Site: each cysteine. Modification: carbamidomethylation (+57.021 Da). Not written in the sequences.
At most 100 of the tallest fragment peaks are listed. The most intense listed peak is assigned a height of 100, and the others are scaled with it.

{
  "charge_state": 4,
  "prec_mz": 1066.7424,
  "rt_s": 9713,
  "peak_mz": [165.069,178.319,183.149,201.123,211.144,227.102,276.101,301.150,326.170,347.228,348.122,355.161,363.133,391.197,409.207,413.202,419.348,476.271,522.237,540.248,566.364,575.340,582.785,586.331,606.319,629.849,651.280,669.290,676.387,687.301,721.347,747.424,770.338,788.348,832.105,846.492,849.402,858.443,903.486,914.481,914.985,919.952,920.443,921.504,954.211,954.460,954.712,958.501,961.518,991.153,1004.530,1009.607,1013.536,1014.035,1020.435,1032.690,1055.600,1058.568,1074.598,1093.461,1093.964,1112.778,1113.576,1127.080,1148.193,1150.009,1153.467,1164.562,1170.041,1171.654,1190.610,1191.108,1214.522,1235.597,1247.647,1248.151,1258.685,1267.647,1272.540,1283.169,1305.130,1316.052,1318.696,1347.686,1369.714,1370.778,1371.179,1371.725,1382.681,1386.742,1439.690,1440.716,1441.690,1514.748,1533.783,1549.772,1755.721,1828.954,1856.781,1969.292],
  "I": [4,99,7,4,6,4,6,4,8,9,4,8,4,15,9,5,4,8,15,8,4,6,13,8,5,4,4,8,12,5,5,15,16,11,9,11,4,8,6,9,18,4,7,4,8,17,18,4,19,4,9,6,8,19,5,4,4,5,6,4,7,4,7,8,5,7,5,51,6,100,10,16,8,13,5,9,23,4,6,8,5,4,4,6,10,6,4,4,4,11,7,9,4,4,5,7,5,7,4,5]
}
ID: EPISMETPIGDDEDSHLGDFIEDSTM[Oxidation]QSPIDVATVESLK (probable)
Modifications: oxidation on M26 | Elemental formula: C180H283N43O72S2 | Theoretical neutral mass: 4262.9247 Da | Error: +3.7 ppm | Explained intensity: 36% | Neutral mass: 4262.940 Da
Fragment annotation: 227.10: b2, 326.17: PID internal, 347.23: y3, 348.12: SME internal, 363.13: M[Oxidation]QS internal, 409.21: b4-H2O, 413.20: SPID internal, 476.27: y4, 540.25: b5-H2O, 575.34: y5, 586.33: y11^2, 629.85: y12^2, 669.29: b6-H2O, 676.39: y6, 687.30: b6, 747.42: y7, 770.34: b7-H2O, 788.35: b7, 846.49: y8, 961.52: y9, 1074.60: y10, 1093.46: b20^2, 1093.96: b20^2 M+1, 1150.01: b21^2, 1171.65: y11, 1214.52: b22^2, 1258.69: y12, 1369.71: y13-NH3, 1386.74: y13, 1533.78: y14

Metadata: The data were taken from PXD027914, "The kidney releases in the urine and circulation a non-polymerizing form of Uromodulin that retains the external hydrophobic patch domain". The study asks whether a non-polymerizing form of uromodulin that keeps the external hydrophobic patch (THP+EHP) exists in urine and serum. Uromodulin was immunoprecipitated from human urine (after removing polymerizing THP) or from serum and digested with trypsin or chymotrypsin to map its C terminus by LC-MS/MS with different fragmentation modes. Recorded for this sample: organism: Homo sapiens; method: Orbitrap Fusion Lumos, trypsin digest, EThcD. Cleaved with trypsin. The data were collected using HCD fragmentation.